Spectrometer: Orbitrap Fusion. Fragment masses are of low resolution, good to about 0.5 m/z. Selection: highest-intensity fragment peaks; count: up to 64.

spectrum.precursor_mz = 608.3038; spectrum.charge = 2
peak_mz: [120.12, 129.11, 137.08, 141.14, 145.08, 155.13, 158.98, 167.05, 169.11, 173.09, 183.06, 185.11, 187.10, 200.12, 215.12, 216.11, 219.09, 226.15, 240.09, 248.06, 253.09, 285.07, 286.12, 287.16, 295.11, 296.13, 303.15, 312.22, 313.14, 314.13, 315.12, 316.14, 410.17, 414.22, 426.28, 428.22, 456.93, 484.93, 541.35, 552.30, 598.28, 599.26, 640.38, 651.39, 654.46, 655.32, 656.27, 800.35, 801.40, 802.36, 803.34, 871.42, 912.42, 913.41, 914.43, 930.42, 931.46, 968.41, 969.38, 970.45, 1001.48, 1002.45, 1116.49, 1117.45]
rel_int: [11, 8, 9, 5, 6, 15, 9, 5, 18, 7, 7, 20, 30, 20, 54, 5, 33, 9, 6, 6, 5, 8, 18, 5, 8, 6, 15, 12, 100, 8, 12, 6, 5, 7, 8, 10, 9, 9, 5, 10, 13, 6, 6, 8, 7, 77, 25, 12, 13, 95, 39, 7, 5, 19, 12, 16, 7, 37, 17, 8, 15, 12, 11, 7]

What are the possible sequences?
VDAQFGGIDQR(+10) (very strong)

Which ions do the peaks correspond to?
185.11: y1, 313.14: y2, 428.22: y3, 541.35: y4, 598.28: y5, 655.32: y6, 802.36: y7, 930.42: y8, 1001.48: y9, 1116.49: y10, 215.12: b2, 286.12: b3, 414.22: b4, 167.05: y1-H2O, 295.11: y2-H2O, 410.17: y3-H2O, 912.42: y8-H2O, 913.41: y8-NH3, 187.10: a2, 120.12: immonium F, 656.27: y6 isotope, 803.34: y7 isotope, 914.43: y8-NH3 isotope, 931.46: y8 isotope, 1002.45: y9 isotope, 1117.45: y10 isotope

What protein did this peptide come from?
Tyrosine--tRNA ligase, cytoplasmic (YARS1, P54577), residues 179 to 189.

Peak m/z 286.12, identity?
The ion b3 accounts for m/z 286.12: the first 3 residues (VDA), charge 1+.

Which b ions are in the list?
b2, b3 and b4.